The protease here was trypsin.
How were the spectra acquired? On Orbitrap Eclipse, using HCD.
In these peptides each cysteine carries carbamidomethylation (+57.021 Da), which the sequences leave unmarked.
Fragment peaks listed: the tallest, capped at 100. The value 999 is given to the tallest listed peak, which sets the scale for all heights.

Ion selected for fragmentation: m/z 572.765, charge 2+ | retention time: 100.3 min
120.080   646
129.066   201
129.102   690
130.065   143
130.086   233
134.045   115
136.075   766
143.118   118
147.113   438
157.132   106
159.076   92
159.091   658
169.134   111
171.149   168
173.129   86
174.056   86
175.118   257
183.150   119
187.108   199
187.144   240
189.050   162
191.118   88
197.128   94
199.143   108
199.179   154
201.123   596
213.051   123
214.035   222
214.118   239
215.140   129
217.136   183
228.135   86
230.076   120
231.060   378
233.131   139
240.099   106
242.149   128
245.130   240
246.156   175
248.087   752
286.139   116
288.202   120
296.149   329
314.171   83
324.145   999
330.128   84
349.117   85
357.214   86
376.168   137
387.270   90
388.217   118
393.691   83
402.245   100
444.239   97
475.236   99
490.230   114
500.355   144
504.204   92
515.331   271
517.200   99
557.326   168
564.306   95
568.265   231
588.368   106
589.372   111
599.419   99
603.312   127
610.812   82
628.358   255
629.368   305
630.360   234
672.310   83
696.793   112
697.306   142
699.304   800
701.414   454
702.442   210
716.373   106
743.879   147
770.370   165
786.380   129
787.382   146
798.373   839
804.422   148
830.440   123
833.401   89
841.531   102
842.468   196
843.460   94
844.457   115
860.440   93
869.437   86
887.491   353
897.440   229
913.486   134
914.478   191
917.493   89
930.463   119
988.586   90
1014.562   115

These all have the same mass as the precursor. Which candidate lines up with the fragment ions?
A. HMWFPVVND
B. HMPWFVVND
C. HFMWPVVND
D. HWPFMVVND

Option: D; peptide: HWPFMVVND.

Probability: 0.99
Ions assigned:
120.080,imm. F
134.045,y1
159.091,imm. W
230.076,y2-H2O
231.060,y2-NH3
248.087,y2
296.149,a2
324.145,b2
330.128,y3-NH3
376.168,internal PFM
475.236,internal PFMV
568.265,b4
699.304,b5
798.373,b6
897.440,b7